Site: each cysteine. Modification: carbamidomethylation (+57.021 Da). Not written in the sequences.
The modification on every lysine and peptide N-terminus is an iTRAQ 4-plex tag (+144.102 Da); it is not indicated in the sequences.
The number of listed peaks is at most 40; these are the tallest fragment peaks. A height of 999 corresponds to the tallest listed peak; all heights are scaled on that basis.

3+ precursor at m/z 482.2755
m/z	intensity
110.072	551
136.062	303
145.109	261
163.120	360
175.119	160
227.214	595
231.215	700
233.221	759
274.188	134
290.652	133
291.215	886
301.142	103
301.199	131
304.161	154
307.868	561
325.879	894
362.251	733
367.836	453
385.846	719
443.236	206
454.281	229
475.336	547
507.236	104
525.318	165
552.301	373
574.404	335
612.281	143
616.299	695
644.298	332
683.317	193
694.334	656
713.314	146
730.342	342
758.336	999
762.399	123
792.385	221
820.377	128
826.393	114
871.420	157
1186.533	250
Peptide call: ASM[Oxidation]GHNLVIAK (0.99)
Modifications: oxidation on M3
Chemical formula: C57[13C]6H109N17[15N]2O17S
Calculated monoisotopic mass: 1443.8112 Da
Precursor mass error: -4.5 ppm
Share of listed intensity explained: 46%
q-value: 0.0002
Source protein: Outer membrane protein H.8 (P07211)
Residues: 98-108
Species: Neisseria gonorrhoeae
Order taken from the database: A1-G4
Fragment assignments:
m/z 291.215: y1+
m/z 362.251: y2+
m/z 475.336: y3+
m/z 574.404: y4+
m/z 507.236: b4+
m/z 644.298: b5+
m/z 758.336: b6+
m/z 871.420: b7+
m/z 274.188: y1-NH3+
m/z 443.236: b4-CH4SO+
m/z 694.334: b6-CH4SO+
m/z 616.299: a5+
m/z 730.342: a6+
m/z 110.072: imm(H)
m/z 145.109: cleaved tag

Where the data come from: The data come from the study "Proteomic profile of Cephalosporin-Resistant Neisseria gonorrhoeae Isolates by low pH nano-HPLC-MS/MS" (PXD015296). The sample analysed here came from Neisseria gonorrhoeae. The study compares the whole-cell proteomes of three extended-spectrum cephalosporin-resistant Neisseria gonorrhoeae clinical isolates with the susceptible reference strain ATCC 49226 to explore resistance mechanisms. All four strains were labelled with iTRAQ 4plex, mixed, and fractionated by high-pH reversed-phase chromatography before low-pH nano-LC-MS/MS. Conditions of this sample: material: cells; medium: GC agar; time: 20 h growth; extract: whole-cell lysate, tryptic peptides; itraq channels: reference strain ATCC 49226 (114) and three cephalosporin-resistant clinical isolates (115, 116, 117). Proteolysis: trypsin. Instrument used: Q Exactive.